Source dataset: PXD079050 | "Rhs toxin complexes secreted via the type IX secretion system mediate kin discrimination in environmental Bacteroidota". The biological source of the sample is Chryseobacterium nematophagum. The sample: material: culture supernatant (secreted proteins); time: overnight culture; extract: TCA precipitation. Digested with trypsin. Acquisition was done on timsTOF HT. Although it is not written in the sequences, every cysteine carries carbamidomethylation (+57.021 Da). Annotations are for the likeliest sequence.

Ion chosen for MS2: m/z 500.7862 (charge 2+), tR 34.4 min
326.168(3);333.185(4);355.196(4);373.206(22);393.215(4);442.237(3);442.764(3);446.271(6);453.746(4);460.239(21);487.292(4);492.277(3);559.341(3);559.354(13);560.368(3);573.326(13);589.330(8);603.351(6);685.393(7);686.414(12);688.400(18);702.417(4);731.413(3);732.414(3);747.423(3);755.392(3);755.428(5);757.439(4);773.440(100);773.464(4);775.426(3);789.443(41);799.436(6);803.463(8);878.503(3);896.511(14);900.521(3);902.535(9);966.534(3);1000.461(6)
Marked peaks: y3 +PEK (373.206), y4 +S (460.239), y5 +L (573.326), y6 +L (686.414), y7 +S (773.440), y3-H2O (355.196), y4-H2O (442.237), y7-H2O (755.428), prec-NH3 2+ (492.277)
Ranking:
1. NISLLSPEK - confident
Calculated mass: 999.5601 Da
Error: -2.2 ppm
Matched intensity: 47%
Backbone bonds with an ion: 5 of 8
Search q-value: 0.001
Residues the ladder does not order: N1-I2, P7-K9